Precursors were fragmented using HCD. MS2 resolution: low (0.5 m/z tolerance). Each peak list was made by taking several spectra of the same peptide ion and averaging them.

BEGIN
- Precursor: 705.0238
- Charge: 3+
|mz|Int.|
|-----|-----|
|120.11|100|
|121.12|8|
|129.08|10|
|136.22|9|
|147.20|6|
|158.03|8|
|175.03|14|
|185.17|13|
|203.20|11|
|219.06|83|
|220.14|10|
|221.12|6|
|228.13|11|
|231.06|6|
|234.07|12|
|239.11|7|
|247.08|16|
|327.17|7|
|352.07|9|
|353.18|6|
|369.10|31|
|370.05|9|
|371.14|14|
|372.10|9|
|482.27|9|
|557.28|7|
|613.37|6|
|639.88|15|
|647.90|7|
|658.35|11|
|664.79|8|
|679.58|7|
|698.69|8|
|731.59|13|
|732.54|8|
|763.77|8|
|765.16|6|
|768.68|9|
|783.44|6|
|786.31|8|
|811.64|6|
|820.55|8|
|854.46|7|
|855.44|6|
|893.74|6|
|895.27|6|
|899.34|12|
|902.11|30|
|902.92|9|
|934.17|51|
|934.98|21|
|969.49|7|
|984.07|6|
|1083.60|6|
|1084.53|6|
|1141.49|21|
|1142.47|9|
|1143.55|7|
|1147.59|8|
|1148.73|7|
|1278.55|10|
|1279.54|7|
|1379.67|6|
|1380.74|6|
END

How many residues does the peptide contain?
Length: 20 residues.

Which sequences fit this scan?
FVGGIIM[Oxidation]THGDDAGLMLPPR [near certain, 99%]

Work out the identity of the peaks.
imm. F (120.11), y(1)-NH3 (158.03), y(1) (175.03), y(3)++ (185.17), a(2) (219.06), b(2) (247.08), y(3)-NH3 (352.07), y(3) (369.10), y(3) 13C (370.05), y(4) (482.27), y(5) (613.37), y(12)++ (639.88), y(14)++ (763.77), y(7) (783.44), y(15)++ (820.55), y(8) (854.46), y(18)++ (934.17), y(9) (969.49), y(11) (1141.49), y(11) 13C (1142.47), y(12) (1278.55), y(12) 13C (1279.54), y(13) (1379.67), y(13) 13C (1380.74)